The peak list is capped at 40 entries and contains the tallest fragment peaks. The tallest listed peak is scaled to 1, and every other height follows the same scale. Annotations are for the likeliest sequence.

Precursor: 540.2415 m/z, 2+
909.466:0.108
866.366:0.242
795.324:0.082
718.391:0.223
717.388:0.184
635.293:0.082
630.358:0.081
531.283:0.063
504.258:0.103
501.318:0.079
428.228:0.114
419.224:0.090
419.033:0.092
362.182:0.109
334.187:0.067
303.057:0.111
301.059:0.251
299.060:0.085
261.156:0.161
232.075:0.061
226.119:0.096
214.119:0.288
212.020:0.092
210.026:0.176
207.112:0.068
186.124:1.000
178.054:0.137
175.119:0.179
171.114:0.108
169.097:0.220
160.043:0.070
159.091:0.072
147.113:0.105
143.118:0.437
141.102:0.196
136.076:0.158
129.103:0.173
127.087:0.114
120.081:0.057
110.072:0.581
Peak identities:
m/z 186.124: a2
m/z 214.119: b2
m/z 866.366: y7
m/z 129.103: y1-H2O
m/z 261.156: y2
m/z 147.113: y1
m/z 504.258: y4
m/z 635.293: y5
m/z 795.324: y6
m/z 159.091: Imm-W
Interpretation: NVAC(cam)MGWNK (0.99)
Modified residues: carbamidomethylation on C4; Molecular formula: C45H70N14O13S2; Precursor mass error: -0.3 ppm; Bonds covered: 6 of 8; Protein: Dynein axonemal intermediate chain 4 (BOP5, Q5XPS1); Position in protein: 619-627; Taxon: Chlamydomonas reinhardtii; Neutral mass: 1078.468 Da

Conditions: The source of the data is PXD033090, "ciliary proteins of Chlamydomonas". The biological material was derived from Chlamydomonas reinhardtii. Conditions of this sample: strain: 21gr (CC-1690, mt+); genotype: wild type; material: cilia. Digestion was done with trypsin. Instrument: Q Exactive HF (fragmentation by HCD).